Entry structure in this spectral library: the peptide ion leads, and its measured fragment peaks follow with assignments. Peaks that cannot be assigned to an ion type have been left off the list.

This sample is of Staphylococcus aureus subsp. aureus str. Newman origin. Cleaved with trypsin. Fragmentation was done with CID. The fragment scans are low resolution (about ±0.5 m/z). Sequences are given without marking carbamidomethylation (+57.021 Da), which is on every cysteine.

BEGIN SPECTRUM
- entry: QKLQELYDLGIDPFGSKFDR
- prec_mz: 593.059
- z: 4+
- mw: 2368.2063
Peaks
477.35, Intensität 0.30 "y8++"
498.41, Intensität 0.02 "b4"
509.98, Intensität 0.11 "b8++"
534.90, Intensität 0.23 "y9++"
557.52, Intensität 0.12 "b9-H2O++"
566.40, Intensität 0.16 "b9++"
619.96, Intensität 1.00 "y11++"
676.53, Intensität 0.20 "y12++"
733.99, Intensität 0.33 "y13++"
740.50, Intensität 0.04 "b6"
815.61, Intensität 0.27 "y14++"
903.59, Intensität 0.03 "b7"
END SPECTRUM
Conf.: 99%

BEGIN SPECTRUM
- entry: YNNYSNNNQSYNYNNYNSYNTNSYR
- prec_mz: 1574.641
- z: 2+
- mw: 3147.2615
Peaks
555.19, Intensität 0.63 "b4"
754.24, Intensität 0.54 "y6"
853.40, Intensität 0.42 "b7-NH3"
917.41, Intensität 0.20 "y7"
1004.57, Intensität 0.30 "y8"
1005.45, Intensität 0.19 "y8 iso1"
1112.64, Intensität 0.16 "b9"
1118.68, Intensität 0.54 "y9"
1281.67, Intensität 1.00 "y10"
1282.60, Intensität 0.38 "y10 iso1"
1476.79, Intensität 0.16 "b12"
1509.70, Intensität 0.34 "y12"
1672.91, Intensität 0.44 "y13"
1786.56, Intensität 0.52 "y14"
1849.75, Intensität 0.16 "b15-H2O"
END SPECTRUM
Conf.: 99%

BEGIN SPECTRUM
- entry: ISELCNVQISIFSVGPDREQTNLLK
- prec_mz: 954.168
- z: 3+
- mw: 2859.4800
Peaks
312.24, Intensität 0.02 "b3-H2O"
330.19, Intensität 0.03 "b3"
635.97, Intensität 0.08 "y11++"
685.57, Intensität 0.03 "y12++"
729.12, Intensität 0.03 "y13++"
799.36, Intensität 0.05 "b7-NH3"
802.43, Intensität 0.06 "y14++"
816.46, Intensität 0.06 "b7"
817.48, Intensität 0.03 "b7 iso1"
844.73, Intensität 0.10 "y22+++"
902.74, Intensität 0.53 "y16++"
916.74, Intensität 0.13 "y24+++"
959.04, Intensität 0.02 "y17++"
1014.41, Intensität 0.09 "y18-H2O++ or y18-NH3++"
1023.30, Intensität 0.98 "y18++"
1057.48, Intensität 0.04 "b9"
1058.50, Intensität 0.02 "b9 iso1"
1072.81, Intensität 0.35 "y19++"
1129.90, Intensität 0.75 "y20++"
1209.96, Intensität 1.00 "y21++"
1213.71, Intensität 0.02 "y10"
1266.45, Intensität 0.48 "y22++"
1270.77, Intensität 0.02 "y11"
1331.05, Intensität 0.15 "y23++"
1374.47, Intensität 0.09 "y24++"
END SPECTRUM
Conf.: 99%